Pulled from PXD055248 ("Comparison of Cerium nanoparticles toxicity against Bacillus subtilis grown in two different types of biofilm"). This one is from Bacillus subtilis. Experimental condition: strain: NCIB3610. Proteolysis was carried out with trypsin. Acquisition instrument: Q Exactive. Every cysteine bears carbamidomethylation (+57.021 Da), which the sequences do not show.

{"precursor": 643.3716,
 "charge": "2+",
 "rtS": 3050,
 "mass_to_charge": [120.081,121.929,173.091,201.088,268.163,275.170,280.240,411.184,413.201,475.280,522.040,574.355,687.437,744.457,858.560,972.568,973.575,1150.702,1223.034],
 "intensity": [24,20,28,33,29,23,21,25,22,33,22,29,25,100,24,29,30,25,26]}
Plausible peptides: {"EALDLGLVSIGAK": "99%"}
Elemental formula: C57H100N14O19
Intensity explained: 63%
From protein: Probable enoyl-CoA hydratase (fadB, P94549)
Protein positions: 169-181
Species: Bacillus subtilis
Order taken from the database: E1-A2, D4-L5, S9-I10, G11-K13
Annotated peaks:
173.091	a2
201.088	b2
275.170	y3
411.184	b4-18
475.280	y5
574.355	y6
687.437	y7
744.457	y8
972.568	y10
973.575	y10 iso1